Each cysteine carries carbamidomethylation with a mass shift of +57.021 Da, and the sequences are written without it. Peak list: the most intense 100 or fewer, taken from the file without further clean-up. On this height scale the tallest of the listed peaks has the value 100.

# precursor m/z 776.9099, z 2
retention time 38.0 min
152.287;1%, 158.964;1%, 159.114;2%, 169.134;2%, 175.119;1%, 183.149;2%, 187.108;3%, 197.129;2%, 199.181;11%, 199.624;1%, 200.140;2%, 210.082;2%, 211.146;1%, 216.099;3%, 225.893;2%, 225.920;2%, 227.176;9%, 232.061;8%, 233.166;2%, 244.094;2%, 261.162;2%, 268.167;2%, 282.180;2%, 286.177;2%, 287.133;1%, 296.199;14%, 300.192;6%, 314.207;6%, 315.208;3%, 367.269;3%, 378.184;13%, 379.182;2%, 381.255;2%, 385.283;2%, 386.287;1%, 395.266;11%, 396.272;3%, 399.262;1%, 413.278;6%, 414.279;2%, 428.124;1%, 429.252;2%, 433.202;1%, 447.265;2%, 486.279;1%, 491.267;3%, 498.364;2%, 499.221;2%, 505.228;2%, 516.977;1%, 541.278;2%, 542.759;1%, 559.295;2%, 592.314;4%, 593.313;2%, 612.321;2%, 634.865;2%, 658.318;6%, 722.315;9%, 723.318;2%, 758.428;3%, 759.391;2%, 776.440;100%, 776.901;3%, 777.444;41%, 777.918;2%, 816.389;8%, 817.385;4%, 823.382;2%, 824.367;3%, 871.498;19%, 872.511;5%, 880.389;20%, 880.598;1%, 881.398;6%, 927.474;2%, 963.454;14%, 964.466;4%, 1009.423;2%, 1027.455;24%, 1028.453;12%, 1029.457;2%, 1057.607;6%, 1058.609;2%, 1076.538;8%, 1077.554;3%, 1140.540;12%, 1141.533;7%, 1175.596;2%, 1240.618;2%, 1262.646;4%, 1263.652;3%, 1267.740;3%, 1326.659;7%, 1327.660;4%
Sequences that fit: {"LISVIFGTPSM[+15.9949]SER": "very strong"}
Modified residues: oxidation on M11
Mass error: +5.5 ppm
Share of listed intensity explained: 45%
Cleavages seen: 7 of 13
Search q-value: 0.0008
Annotated peaks: 159.114: int. SV-CO | 175.119: y1 | 187.108: int. SV | 199.181: a2 | 227.176: b2 | 233.166: int. IF-CO | 261.162: int. IF | 282.180: int. ISV-H2O | 287.133: y2-NH3 | 296.199: b3-H2O | 300.192: int. ISV | 314.207: b3 | 315.208: b3 13C | 385.283: a4 | 395.266: b4-H2O | 396.272: b4-H2O 13C | 413.278: b4 | 414.279: b4 13C | 447.265: int. SVIF | 505.228: y9-H2O++ | 658.318: y6-CH4SO | 722.315: y6 | 723.318: y6 13C | 816.389: y8-CH4SO | 880.389: y8 | 881.398: y8 13C | 963.454: y9-CH4SO | 964.466: y9-CH4SO 13C | 1027.455: y9 | 1028.453: y9 13C | 1029.457: y9 13C2 | 1076.538: y10-CH4SO | 1140.540: y10 | 1141.533: y10 13C | 1262.646: y12-CH4SO | 1263.652: y12-CH4SO 13C | 1326.659: y12 | 1327.660: y12 13C

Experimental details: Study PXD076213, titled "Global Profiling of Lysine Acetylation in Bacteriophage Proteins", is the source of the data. The study profiles lysine acetylation across the proteome of the Acinetobacter baumannii phage vB_AbaM_DLP3. It compares purified phage particles with phage-infected host cells sampled 15 minutes after infection, and tests several protein solubilisation methods (urea, RapiGest, deoxycholate) to improve coverage. SDS lysis with sonication, acetone precipitation, solubilisation in urea, RapiGest or deoxycholate, reduction and alkylation, trypsin digestion, C18 desalting, PTMScan acetyl-lysine immunoaffinity enrichment, LC-MS/MS on a Q Exactive HF. Cleaved with trypsin. Peptides were fragmented with HCD and the spectra were recorded on Q Exactive HF.